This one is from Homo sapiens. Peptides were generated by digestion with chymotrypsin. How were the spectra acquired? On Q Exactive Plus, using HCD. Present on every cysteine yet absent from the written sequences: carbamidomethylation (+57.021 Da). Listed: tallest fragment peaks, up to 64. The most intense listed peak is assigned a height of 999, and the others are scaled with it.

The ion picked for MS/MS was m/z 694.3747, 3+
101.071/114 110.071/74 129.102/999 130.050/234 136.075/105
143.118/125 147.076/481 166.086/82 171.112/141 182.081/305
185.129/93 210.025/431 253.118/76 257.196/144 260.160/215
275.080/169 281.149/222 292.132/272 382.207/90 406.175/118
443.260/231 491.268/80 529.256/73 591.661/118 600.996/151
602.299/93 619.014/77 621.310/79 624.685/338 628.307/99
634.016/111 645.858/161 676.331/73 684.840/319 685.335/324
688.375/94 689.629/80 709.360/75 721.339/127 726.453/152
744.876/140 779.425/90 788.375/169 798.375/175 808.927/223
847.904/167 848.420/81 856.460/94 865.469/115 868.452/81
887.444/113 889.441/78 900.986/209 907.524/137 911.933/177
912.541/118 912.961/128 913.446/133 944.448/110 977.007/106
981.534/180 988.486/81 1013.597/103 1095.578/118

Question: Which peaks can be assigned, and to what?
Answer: 129.102 (b2++) | 136.075 (imm Y) | 182.081 (y1+) | 257.196 (b2+) | 281.149 (y2+) | 443.260 (int(KDAK)) | 529.256 (b10-H2O++) | 688.375 (prec-H2O+++) | 709.360 (b13++) | 744.876 (b14++) | 779.425 (y7+) | 788.375 (b7+) | 808.927 (b15++) | 856.460 (b16-H2O++) | 865.469 (b16++) | 887.444 (b8+) | 900.986 (b17++) | 907.524 (y8+) | 912.961 (y17++) | 977.007 (y18++) | 988.486 (b9+)

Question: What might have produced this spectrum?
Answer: KKETEGDVTSVKDAKIAVY
How sure: very strong
Other contenders: -

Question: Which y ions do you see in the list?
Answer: y1, y2, y7, y8, y17 and y18.

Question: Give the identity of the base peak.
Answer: The signal at m/z 129.102 corresponds to b2++, namely the first 2 residues (KK), charge 2+.

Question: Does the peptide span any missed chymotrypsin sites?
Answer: Missed sites: 0.